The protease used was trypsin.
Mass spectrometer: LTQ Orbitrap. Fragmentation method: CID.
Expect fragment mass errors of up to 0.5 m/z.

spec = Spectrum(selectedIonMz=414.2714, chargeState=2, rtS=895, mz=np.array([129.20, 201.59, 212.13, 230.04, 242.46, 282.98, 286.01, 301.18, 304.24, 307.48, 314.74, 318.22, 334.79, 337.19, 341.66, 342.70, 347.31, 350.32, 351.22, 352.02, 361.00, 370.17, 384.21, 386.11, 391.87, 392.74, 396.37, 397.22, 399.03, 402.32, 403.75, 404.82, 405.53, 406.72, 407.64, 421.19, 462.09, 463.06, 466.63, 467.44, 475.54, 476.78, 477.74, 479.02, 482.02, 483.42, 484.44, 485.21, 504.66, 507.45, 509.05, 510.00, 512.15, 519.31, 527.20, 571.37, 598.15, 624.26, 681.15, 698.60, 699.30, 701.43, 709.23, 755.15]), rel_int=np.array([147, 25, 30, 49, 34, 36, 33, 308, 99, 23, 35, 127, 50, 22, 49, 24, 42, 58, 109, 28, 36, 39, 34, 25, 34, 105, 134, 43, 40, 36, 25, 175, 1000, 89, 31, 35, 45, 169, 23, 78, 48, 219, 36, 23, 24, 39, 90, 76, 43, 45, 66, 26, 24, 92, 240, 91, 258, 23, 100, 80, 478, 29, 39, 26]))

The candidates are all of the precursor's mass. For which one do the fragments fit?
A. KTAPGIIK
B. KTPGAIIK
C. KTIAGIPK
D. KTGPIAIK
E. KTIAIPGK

Option E.

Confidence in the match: near certain, 99%
Peak identities:
m/z 212.13: b2-H2O+
m/z 230.04: b2+
m/z 301.18: y3+
m/z 405.53: precursor-H2O++
m/z 527.20: b5+
m/z 598.15: y6+
m/z 624.26: b6+
m/z 681.15: b7+
m/z 699.30: y7+